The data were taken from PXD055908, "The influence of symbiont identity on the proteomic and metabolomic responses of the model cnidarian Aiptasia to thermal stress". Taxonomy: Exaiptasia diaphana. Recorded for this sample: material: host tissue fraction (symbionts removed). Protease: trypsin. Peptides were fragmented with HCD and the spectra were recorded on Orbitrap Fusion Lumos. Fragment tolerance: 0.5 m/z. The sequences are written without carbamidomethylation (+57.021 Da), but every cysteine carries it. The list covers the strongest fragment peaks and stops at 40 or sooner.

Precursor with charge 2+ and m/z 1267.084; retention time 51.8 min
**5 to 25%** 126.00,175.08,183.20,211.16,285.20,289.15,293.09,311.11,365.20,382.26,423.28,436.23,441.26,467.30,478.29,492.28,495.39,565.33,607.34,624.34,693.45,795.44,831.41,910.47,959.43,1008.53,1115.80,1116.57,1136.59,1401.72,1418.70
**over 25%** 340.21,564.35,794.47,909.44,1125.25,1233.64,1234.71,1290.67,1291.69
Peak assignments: 175.08 is y(1), 285.20 is b(3), 289.15 is y(2), 365.20 is b(4)-NH3, 382.26 is b(4), 436.23 is y(3), 467.30 is a(5), 478.29 is b(5)-NH3, 495.39 is b(5), 564.35 is y(4), 565.33 is y(4) 13C, 607.34 is b(6)-NH3, 624.34 is b(6), 693.45 is y(5), 794.47 is y(6), 795.44 is y(6) 13C, 909.44 is y(7), 910.47 is y(7) 13C, 1008.53 is y(8), 1125.25 is y(19)++, 1136.59 is y(9), 1233.64 is y(10), 1234.71 is y(10) 13C, 1290.67 is y(11), 1291.69 is y(11) 13C, 1401.72 is y(12)-NH3, 1418.70 is y(12)
Proposed sequence: LGNPLETCTEQGPQVDTEQFNR
Certainty: firm, 99%
Also possible: n/a
Monoisotopic mass: 2532.1551 Da
Share of listed intensity explained: 80%
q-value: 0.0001
From protein: Aldehyde dehydrogenase domain-containing protein (A0A913Y784)
Position in protein: 319-340
Observed mass: 2532.153 Da